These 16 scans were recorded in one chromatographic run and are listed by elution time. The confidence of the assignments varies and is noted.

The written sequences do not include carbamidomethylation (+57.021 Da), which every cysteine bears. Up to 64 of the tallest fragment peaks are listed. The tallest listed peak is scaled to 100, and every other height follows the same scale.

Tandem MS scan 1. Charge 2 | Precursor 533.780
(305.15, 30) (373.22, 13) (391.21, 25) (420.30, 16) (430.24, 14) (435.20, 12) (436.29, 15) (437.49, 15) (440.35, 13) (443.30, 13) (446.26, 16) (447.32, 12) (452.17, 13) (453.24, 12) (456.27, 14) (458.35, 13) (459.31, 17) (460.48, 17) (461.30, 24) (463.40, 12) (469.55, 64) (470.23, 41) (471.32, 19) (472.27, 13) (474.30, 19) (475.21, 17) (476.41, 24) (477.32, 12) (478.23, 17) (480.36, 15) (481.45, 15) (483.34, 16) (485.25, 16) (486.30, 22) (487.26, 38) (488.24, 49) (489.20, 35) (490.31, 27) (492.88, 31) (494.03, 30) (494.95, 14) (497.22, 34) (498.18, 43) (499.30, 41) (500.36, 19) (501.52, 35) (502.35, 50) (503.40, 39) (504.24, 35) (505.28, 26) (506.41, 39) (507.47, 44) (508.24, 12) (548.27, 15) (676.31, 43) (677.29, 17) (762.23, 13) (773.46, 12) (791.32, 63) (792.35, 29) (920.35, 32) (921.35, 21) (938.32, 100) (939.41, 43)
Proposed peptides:
- KFDKNETGK, probable, 90%
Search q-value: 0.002
Peak identities: {"y3": 305.15, "y5": 548.27, "y6": 676.31, "y7": 791.32, "y8": 938.32, "b3": 391.21, "b6": 762.23, "b8": 920.35, "b3-H2O": 373.22, "y6 13C": 677.29, "y7 13C": 792.35, "y8 13C": 939.41}

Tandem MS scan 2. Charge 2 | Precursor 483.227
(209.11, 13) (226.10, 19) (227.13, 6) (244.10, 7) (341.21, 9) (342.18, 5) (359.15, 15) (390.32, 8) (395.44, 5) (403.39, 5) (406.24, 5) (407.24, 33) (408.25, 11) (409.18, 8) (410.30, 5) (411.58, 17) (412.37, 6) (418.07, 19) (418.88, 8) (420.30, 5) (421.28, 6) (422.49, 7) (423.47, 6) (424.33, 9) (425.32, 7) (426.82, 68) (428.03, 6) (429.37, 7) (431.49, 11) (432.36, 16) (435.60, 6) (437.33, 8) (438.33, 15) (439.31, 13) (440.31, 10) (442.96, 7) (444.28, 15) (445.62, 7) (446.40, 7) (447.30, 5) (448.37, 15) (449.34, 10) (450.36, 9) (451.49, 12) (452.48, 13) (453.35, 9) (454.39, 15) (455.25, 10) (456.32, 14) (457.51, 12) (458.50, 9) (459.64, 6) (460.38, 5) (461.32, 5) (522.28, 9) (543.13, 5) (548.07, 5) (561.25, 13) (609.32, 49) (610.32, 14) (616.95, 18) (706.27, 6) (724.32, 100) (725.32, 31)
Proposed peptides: no peptide assigned

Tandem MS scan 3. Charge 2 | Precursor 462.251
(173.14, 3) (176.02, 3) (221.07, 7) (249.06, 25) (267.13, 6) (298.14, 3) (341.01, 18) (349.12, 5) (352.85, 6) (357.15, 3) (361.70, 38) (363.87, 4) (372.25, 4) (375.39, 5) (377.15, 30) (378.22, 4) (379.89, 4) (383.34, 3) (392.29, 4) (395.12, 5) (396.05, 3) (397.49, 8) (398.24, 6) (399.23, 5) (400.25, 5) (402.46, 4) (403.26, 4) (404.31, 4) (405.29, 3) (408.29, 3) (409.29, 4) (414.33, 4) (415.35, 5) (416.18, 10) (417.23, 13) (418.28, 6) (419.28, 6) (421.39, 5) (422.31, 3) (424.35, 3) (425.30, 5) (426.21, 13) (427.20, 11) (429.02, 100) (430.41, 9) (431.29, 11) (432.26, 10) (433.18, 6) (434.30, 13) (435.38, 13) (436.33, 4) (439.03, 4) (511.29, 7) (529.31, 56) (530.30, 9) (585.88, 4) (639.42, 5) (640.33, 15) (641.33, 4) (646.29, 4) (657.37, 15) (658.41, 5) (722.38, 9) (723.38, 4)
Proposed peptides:
- EHQPATLK, probable, 95%
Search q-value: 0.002; From protein: Hypoxanthine-guanine phosphoribosyltransferase (TCDM_05590, V5DEL0); Residues: 240-247
Peak identities: {"y5": 529.31, "y6": 657.37, "b2": 267.13, "b3": 395.12, "y4-H2O": 414.33, "y5-H2O": 511.29, "y6-H2O": 639.42, "y6-NH3": 640.33, "b2-H2O": 249.06, "b3-H2O": 377.15, "b6-H2O": 646.29, "y5 13C": 530.30, "y6-NH3 13C": 641.33, "y6 13C": 658.41}

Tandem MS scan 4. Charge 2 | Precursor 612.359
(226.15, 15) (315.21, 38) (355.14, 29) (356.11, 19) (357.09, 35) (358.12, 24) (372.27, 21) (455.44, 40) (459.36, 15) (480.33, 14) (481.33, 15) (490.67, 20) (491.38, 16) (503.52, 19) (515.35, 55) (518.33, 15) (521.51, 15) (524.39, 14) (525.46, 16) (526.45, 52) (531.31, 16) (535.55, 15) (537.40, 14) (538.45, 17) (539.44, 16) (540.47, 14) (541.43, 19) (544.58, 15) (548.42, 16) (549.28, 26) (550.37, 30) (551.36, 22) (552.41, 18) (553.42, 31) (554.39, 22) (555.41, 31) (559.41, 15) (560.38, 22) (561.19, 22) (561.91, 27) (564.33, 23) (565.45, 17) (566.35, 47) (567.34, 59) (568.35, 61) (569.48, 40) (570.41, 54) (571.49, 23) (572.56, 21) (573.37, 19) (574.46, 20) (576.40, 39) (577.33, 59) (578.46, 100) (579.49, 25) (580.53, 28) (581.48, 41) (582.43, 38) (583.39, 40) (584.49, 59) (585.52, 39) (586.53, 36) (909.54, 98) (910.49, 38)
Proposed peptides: not identified

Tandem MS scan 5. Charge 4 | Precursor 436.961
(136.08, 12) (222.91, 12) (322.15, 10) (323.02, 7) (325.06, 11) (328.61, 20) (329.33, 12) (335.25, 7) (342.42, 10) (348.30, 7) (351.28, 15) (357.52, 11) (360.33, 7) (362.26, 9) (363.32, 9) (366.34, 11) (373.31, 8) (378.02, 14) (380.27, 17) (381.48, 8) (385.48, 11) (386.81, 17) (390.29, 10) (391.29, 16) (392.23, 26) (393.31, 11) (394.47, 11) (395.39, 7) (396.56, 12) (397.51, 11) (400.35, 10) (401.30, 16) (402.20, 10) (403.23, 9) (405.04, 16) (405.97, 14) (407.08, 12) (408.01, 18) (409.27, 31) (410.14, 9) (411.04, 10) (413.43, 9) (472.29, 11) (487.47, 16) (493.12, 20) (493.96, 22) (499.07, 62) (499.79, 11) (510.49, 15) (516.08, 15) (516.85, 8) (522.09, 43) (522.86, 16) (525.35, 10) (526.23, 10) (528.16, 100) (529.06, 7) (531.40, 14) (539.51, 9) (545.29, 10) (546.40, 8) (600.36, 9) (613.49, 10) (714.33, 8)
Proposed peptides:
- YSNHQELTATQHTSK, confident, 99%
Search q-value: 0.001; From protein: RNA-binding protein (TCDM_05647, V5BDL5); Residues: 149-163
Peak identities: {"y3": 335.25, "y4": 472.29, "y5": 600.36, "y7++": 386.81, "y9++": 493.96, "y13+++": 499.07, "y14+++": 528.16, "b6++": 380.27, "b8++": 487.47, "immonium Y": 136.08}

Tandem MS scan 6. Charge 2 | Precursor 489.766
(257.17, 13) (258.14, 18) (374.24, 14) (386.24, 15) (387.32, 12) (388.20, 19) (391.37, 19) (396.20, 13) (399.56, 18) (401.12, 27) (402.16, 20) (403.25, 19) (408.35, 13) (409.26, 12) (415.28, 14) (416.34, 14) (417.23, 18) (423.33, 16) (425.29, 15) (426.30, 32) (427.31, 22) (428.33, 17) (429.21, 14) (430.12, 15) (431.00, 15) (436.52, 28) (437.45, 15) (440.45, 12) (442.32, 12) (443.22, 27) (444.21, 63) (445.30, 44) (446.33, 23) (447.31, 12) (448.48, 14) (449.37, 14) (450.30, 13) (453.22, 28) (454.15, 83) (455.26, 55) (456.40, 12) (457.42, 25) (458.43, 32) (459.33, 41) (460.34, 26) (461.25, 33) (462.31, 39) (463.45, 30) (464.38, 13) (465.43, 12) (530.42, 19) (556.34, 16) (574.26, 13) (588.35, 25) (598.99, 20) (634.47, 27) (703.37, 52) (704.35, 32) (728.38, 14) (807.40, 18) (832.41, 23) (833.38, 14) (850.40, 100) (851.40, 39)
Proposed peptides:
- KFDEALQK, confident, 98%
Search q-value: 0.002; From protein: Stress-induced protein sti1 (TCDM_07494, V5AUF3); Residues: 248-255
Peak identities: {"y3": 388.20, "y4": 459.33, "y5": 588.35, "y6": 703.37, "y7": 850.40, "b7": 832.41, "y2-H2O": 257.17, "b3-NH3": 374.24, "b5-NH3": 574.26, "b2-H2O or y2-NH3": 258.14, "y7 13C": 851.40}

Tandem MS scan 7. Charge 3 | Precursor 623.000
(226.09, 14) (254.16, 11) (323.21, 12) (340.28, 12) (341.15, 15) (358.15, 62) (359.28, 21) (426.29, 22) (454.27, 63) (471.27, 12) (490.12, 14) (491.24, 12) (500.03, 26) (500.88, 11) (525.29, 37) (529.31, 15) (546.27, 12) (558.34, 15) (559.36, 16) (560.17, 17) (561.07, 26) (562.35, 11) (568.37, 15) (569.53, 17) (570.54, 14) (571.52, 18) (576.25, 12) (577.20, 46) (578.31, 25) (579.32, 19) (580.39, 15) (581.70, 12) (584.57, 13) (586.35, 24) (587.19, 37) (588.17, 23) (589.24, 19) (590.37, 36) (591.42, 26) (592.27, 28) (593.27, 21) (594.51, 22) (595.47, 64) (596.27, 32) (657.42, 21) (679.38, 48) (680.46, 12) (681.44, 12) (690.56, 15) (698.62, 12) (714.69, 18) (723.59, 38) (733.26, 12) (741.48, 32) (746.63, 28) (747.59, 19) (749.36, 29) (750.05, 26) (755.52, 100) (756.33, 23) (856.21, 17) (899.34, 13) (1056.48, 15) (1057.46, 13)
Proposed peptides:
- RPSIPKPSNNM[+15.9949]SAIPNK, confident, 99%
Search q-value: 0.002
Peak identities: {"y3": 358.15, "y4": 471.27, "y16++": 856.21, "b2": 254.16, "b3": 341.15, "b4": 454.27, "b6": 679.38, "b14++": 755.52, "b3-H2O": 323.21, "a2": 226.09, "b6++ or y3-H2O": 340.28, "y10++ or b10++": 546.27, "y3 13C": 359.28, "b6 13C": 680.46}

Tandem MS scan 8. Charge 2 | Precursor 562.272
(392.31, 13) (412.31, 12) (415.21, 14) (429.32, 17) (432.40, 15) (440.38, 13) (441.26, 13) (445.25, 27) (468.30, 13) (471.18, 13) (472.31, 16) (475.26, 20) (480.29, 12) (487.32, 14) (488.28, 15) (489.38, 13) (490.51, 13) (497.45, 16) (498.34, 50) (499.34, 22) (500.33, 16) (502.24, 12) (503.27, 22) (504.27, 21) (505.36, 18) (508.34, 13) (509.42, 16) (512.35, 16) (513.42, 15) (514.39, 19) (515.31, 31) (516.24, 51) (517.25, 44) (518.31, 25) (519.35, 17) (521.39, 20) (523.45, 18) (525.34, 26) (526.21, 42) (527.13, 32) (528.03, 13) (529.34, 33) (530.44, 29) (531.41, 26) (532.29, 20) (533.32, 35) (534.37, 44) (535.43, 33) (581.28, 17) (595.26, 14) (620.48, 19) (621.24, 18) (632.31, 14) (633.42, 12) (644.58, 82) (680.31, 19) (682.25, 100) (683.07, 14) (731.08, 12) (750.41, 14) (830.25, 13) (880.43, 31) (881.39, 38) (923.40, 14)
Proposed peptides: unassigned

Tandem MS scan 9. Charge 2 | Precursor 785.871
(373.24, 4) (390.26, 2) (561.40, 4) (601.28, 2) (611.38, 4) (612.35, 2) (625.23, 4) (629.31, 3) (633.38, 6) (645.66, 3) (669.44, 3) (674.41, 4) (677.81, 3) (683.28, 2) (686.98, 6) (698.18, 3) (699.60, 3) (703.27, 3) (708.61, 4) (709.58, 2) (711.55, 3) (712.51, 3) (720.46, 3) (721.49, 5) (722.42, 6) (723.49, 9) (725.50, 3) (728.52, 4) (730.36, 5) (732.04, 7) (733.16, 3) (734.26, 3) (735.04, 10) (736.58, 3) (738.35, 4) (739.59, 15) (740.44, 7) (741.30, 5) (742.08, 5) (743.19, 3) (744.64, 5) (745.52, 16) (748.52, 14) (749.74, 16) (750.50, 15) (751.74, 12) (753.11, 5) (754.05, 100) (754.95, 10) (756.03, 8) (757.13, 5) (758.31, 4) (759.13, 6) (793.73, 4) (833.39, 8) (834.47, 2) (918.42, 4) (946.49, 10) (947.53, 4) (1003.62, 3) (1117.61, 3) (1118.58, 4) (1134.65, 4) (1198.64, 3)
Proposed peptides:
- SERPYTVLGNM[+15.9949]CK, probable, 90%
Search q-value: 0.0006
Peak identities: {"y5": 625.23, "y6": 738.35, "y10": 1198.64, "b3": 373.24, "b5": 633.38, "b6": 734.26, "b7": 833.39, "b8": 946.49, "b9": 1003.62, "b10": 1117.61, "b7 13C": 834.47, "b8 13C": 947.53}

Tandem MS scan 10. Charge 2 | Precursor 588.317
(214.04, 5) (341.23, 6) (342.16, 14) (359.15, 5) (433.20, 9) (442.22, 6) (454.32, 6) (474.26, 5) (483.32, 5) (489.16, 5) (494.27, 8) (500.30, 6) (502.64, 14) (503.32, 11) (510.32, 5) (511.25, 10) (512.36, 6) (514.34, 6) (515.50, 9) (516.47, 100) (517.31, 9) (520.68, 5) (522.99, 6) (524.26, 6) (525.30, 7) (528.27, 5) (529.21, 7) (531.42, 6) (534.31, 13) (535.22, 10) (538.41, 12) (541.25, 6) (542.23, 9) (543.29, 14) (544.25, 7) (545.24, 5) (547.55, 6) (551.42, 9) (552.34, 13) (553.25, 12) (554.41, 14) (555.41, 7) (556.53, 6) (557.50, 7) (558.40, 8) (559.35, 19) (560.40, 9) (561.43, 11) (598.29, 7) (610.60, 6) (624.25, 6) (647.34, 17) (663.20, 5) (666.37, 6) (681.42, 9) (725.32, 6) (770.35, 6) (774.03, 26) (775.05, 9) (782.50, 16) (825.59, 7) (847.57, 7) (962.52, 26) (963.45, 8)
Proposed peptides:
- NVDSILTSQAK, probable, 95%
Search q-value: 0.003; From protein: Kinesin-like protein (TCDM_04106, V5BHI2); Residues: 692-702
Peak identities: {"y4": 433.20, "y5": 534.31, "y6": 647.34, "y8": 847.57, "y9": 962.52, "b2": 214.04, "b5": 529.21, "b5-H2O": 511.25, "b6-H2O": 624.25, "b7-H2O": 725.32, "y9 13C": 963.45}

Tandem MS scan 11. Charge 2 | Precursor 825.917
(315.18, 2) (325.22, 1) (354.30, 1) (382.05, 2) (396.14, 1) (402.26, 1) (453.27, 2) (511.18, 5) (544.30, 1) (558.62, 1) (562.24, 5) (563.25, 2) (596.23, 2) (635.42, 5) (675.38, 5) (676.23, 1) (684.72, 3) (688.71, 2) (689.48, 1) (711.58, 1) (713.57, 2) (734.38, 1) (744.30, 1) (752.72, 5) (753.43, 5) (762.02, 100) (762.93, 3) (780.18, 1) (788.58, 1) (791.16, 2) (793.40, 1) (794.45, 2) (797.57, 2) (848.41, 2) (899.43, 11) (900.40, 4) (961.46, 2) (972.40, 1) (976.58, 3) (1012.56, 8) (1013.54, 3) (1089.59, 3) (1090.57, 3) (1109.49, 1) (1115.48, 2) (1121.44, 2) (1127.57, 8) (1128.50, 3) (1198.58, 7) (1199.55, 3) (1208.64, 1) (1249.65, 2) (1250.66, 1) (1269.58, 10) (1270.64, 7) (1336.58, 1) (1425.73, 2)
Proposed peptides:
- GAPGVAADLSHICSPAK, confident, 99%
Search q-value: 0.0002; From protein: Malate dehydrogenase (TCDM_04026, V5BHN5); Residues: 45-61
Peak identities: {"y3": 315.18, "y4": 402.26, "y5": 562.24, "y6": 675.38, "y8": 899.43, "y9": 1012.56, "y10": 1127.57, "y11": 1198.58, "y12": 1269.58, "y12++": 635.42, "y15++": 762.02, "y16++": 797.57, "b11": 976.58, "b12": 1089.59, "b13": 1249.65, "y7-H2O": 794.45, "y5 13C": 563.25, "y6 13C": 676.23, "y8 13C": 900.40, "y9 13C": 1013.54, "b12 13C": 1090.57, "y10 13C": 1128.50, "y11 13C": 1199.55, "b13 13C": 1250.66, "y12 13C": 1270.64}

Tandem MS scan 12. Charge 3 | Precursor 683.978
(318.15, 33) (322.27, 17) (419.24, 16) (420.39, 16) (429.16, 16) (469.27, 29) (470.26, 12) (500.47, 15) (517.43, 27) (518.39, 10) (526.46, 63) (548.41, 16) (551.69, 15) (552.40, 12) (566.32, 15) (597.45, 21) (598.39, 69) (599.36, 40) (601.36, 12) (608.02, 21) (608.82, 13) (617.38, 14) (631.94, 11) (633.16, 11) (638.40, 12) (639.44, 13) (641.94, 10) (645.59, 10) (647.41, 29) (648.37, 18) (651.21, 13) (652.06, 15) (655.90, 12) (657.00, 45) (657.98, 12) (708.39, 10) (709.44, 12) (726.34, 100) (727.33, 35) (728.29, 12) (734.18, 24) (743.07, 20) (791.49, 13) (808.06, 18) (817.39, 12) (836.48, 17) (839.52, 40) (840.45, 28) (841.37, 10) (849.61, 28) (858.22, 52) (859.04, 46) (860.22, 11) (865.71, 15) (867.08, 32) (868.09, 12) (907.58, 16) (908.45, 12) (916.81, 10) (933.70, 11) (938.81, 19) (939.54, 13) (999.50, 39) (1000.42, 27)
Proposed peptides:
- M[+15.9949]AVTFVGNNTCIQEM[+15.9949]FR, confident, 99%
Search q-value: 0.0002
Peak identities: {"y2": 322.27, "y3": 469.27, "y4": 598.39, "y5": 726.34, "y6": 839.52, "y6++": 420.39, "y7": 999.50, "y9++": 608.02, "y12++": 743.07, "y14++": 867.08, "b3": 318.15, "b4": 419.24, "b5": 566.32, "b8": 836.48, "b10++": 526.46, "b14++": 791.49, "y5-H2O": 708.39, "b6-H2O": 647.41, "y3 13C": 470.26, "y5 13C": 727.33, "y7 13C": 1000.42}

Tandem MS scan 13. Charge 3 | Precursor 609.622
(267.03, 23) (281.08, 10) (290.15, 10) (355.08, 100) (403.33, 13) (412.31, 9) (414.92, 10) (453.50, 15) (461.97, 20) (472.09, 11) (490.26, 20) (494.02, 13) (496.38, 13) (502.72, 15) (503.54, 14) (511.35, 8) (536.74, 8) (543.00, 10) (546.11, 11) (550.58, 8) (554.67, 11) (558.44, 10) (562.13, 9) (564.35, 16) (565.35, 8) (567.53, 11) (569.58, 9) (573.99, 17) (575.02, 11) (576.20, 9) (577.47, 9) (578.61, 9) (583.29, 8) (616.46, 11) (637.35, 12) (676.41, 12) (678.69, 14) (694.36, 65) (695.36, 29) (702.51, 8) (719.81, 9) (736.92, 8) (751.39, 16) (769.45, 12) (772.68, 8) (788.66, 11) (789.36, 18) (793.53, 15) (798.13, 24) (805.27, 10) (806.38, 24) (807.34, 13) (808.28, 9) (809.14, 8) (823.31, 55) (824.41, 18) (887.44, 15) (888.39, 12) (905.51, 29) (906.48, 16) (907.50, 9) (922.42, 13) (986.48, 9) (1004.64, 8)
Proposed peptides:
- TMTTELEVVEGM[+15.9949]SIDR, confident, 99%
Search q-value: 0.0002
Peak identities: {"y2": 290.15, "y3": 403.33, "y4": 490.26, "y5": 637.35, "y6": 694.36, "y7": 823.31, "y8": 922.42, "y8++": 461.97, "y9++": 511.35, "y14++": 798.13, "b5": 564.35, "b7": 806.38, "b8": 905.51, "b9": 1004.64, "b14++": 769.45, "b8-H2O": 887.44, "b9-H2O": 986.48, "b5 13C": 565.35, "y6 13C": 695.36, "b7 13C": 807.34, "y7 13C": 824.41, "b8 13C": 906.48}

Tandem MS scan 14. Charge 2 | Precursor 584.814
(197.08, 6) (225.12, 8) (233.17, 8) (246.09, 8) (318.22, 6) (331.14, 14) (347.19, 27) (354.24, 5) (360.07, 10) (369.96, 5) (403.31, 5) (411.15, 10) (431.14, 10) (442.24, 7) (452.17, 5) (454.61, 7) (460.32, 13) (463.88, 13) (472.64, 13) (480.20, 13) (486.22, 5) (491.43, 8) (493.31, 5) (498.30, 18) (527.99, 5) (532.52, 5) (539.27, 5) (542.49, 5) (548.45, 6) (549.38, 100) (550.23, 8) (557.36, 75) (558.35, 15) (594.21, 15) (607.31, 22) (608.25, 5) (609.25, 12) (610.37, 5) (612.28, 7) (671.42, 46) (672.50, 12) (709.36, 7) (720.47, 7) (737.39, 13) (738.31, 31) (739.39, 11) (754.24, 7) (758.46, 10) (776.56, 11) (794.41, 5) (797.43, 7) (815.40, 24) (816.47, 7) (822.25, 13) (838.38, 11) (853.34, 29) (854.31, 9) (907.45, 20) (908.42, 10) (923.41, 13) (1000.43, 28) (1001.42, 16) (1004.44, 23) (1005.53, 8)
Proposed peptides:
- [-17.0265]-QLEGSNPLTVK, confident, 99%
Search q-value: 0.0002; From protein: Reiske iron-sulfur protein (TCDM_03402, V5DKE1); Residues: 24-34
Peak identities: {"y2": 246.09, "y3": 347.19, "y4": 460.32, "y5": 557.36, "y6": 671.42, "y7": 758.46, "y8": 815.40, "b2": 225.12, "b3": 354.24, "b4": 411.15, "b5": 498.30, "b6": 612.28, "b7": 709.36, "b8": 822.25, "b9": 923.41, "y4-H2O": 442.24, "y5-H2O": 539.27, "y8-H2O": 797.43, "b5-H2O": 480.20, "b6-H2O": 594.21, "b10-H2O": 1004.44, "a2": 197.08, "a8": 794.41, "y5 13C": 558.35, "y6 13C": 672.50, "y8 13C": 816.47}

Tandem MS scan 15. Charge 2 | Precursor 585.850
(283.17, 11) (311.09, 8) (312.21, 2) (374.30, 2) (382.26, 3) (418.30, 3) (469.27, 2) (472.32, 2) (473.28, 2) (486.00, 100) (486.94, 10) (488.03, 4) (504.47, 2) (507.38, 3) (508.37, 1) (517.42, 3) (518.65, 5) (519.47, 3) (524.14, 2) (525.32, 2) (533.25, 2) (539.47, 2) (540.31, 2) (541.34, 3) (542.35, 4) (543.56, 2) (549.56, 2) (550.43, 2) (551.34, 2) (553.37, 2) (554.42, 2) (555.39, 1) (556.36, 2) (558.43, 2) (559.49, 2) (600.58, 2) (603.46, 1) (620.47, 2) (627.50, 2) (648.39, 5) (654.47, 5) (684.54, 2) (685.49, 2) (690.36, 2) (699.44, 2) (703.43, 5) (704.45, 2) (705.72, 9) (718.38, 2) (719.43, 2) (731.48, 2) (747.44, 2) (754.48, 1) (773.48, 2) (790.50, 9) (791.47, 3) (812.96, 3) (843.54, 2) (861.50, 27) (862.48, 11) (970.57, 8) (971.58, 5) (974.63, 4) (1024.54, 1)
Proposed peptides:
- SIPCILLINK, likely, 75%
Peak identities: {"y8": 970.57, "y8++": 486.00, "y9++": 542.35, "b5-H2O": 553.37, "y8 13C": 971.58}

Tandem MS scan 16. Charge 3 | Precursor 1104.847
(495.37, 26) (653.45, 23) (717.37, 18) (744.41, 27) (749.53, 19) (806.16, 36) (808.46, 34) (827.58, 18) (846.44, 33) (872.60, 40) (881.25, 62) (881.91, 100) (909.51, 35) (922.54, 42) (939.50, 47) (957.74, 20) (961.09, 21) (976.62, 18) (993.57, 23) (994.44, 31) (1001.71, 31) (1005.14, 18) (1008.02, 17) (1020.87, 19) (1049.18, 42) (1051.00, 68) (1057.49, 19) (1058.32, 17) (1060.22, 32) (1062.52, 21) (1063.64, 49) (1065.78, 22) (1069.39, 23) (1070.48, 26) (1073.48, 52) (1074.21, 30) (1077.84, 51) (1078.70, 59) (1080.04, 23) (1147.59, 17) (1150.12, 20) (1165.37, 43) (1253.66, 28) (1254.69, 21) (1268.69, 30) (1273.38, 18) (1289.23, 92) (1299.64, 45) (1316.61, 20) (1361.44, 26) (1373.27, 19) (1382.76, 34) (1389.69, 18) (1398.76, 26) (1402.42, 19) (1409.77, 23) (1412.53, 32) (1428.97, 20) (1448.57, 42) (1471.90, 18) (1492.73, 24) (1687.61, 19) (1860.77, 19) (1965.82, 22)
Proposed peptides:
- [-17.0265]-QGIESGKYDSDADVQNAVAQM[+15.9949]IANALEYNAK, probable, 90%
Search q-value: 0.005; From protein: Bromo domain-containing protein (TCDM_14496, V5BPW0); Residues: 58-88
Peak identities: {"y4": 495.37, "y7": 808.46, "y8": 922.54, "y9": 993.57, "y11": 1253.66, "y26+++": 939.50, "y29+++": 1049.18, "b8": 846.44, "b14": 1448.57, "b17++": 881.25, "b18": 1860.77, "b27++": 1409.77, "y9-NH3": 976.62, "b17-H2O++": 872.60, "b19-H2O++": 957.74, "y11 13C": 1254.69}

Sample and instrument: Sampled organism(s): Trypanosoma cruzi Dm28c. Sample details: strain: Dm28c; genotype: wild type. Digest: trypsin. Spectrometer: LTQ Orbitrap XL ETD. Fragments were measured at unit resolution, so match them within 0.5 m/z.